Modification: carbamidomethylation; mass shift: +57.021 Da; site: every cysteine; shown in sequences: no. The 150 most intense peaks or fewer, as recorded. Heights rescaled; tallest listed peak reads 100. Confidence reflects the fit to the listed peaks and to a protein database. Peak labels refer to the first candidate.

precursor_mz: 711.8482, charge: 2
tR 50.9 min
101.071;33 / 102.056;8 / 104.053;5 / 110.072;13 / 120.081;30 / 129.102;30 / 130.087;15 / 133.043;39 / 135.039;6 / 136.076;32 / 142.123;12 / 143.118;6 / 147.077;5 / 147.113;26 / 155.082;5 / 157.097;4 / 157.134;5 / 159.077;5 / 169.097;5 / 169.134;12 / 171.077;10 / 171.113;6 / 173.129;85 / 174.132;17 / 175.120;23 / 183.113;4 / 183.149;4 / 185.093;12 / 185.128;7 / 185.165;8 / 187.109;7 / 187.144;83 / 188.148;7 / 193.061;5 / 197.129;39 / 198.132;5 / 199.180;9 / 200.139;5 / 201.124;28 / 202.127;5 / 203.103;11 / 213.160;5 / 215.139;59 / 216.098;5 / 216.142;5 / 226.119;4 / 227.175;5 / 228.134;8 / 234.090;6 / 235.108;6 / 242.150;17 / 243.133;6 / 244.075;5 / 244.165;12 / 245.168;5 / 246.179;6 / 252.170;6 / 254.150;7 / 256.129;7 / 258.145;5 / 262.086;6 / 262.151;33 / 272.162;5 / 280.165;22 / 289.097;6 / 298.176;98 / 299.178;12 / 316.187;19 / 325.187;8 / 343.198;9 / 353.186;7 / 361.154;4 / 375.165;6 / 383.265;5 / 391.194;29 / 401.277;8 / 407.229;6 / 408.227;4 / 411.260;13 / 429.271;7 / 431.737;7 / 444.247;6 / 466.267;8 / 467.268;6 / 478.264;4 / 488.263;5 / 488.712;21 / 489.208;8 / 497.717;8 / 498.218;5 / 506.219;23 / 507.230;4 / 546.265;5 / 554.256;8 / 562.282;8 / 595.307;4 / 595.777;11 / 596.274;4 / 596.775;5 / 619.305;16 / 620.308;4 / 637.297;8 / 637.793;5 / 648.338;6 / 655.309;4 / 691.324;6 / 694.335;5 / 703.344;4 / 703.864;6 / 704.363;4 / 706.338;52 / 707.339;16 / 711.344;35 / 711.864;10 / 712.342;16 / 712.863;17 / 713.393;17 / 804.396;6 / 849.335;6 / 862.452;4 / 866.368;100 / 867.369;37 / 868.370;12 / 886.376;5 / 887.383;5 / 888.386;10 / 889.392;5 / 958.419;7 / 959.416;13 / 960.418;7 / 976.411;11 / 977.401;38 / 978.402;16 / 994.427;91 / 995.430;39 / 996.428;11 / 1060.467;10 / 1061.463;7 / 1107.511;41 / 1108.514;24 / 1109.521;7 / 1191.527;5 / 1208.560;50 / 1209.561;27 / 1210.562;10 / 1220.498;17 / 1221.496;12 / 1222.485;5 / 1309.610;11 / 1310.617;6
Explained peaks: 101.071 = imm Q, 102.056 = imm E, 133.043 = imm C(cam), 173.129 = int. SL-28, 174.132 = int. SL-28 iso1, 175.120 = y1, 183.113 = int. SL-18, 185.093 = int. TT-18, 187.144 = a2, 188.148 = a2 iso1, 197.129 = b2-18, 198.132 = b2-18 iso1, 201.124 = int. SL, 202.127 = int. SL iso1, 203.103 = int. TT, 215.139 = b2, 216.142 = b2 iso1, 242.150 = int. LQ, 262.151 = y2, 289.097 = int. QC, 298.176 = b3-18, 299.178 = b3-18 iso1, 316.187 = b3, 325.187 = int. TLQ-18, 343.198 = int. TLQ, 361.154 = int. CSL, 391.194 = y3, 401.277 = a4, 411.260 = b4-18, 429.271 = b4, 444.247 = int. TTLQ, 488.712 = y8-18^2, 489.208 = y8-17^2, 497.717 = y8^2, 498.218 = y8^2 iso1, 506.219 = y4, 554.256 = y9^2, 595.777 = y10-18^2, 596.274 = y10-18^2 iso1, 596.775 = y10-18^2 iso2, 619.305 = y5, 620.308 = y5 iso1, 655.309 = y11^2, 706.338 = y6, 707.339 = y6 iso1, 804.396 = b7, 849.335 = y7-17, 866.368 = y7, 867.369 = y7 iso1, 868.370 = y7 iso2, 976.411 = y8-18, 977.401 = y8-17, 978.402 = y8-17 iso1, 994.427 = y8, 995.430 = y8 iso1, 996.428 = y8 iso2, 1107.511 = y9, 1108.514 = y9 iso1, 1109.521 = y9 iso2, 1191.527 = y10-17, 1208.560 = y10, 1209.561 = y10 iso1, 1210.562 = y10 iso2, 1309.610 = y11, 1310.617 = y11 iso1
Likeliest peptide: ITTLQCSLDESR
Posterior probability: 99%
PTMs: only the fixed ones
Elemental formula: C57H99N17O23S
Mass error: -0.1 ppm
Intensity explained: 67%
Observed mass: 1421.682 Da
Residues the ladder does not order: none

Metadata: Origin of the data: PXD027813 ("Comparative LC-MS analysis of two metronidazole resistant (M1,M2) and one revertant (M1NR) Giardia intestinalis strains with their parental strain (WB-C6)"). Biological source: Giardia lamblia ATCC 50803. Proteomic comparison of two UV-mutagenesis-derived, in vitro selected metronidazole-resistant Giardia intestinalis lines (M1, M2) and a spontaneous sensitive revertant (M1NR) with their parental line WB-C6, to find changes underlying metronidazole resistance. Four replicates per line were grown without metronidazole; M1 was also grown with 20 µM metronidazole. Sample conditions: material: trophozoite cells; medium: TYI-S-33; strain: WB-C6; genotype: parental, metronidazole sensitive. Cleaved with trypsin. Instrument: Q Exactive Plus, HCD.